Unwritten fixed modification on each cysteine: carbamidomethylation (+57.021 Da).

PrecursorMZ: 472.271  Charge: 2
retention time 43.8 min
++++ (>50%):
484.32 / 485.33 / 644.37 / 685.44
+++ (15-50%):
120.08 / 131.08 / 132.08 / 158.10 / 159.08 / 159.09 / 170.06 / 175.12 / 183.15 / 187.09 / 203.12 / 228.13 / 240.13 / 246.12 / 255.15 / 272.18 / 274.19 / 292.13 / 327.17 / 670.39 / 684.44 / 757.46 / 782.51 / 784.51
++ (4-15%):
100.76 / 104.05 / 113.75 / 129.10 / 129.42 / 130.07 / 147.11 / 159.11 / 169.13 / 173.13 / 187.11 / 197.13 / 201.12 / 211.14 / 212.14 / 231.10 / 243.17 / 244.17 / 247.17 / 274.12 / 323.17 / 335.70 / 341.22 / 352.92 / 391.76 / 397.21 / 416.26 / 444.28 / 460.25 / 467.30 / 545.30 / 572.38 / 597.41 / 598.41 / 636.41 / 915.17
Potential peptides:
1. WIVEQLR | 99%
Share of listed intensity explained: 16% | Cleavages seen: 5 of 6 | Source protein: GTPase Era (era, P9WNK9) | Position in protein: 105-111 | Taxon: Mycobacterium tuberculosis | Observed mass: 942.527 Da | Residues whose order the peaks leave open: Q5-L6
Ions assigned: imm W at 159.09; y1 at 175.12; a2 at 272.18; y3 at 416.26; y4 at 545.30; y5 at 644.37; y6 at 757.46

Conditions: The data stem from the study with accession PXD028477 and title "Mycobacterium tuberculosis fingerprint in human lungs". The study covers Homo sapiens and Mycobacterium tuberculosis H37Rv. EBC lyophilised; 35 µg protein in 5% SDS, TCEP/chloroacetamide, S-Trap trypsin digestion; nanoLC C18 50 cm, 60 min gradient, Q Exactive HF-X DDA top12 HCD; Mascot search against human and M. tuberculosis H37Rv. Experimental condition: material: exhaled breath condensate; extract: total protein, trypsin digest. The proteins underwent trypsin digestion. The spectra were recorded on Q Exactive HF-X.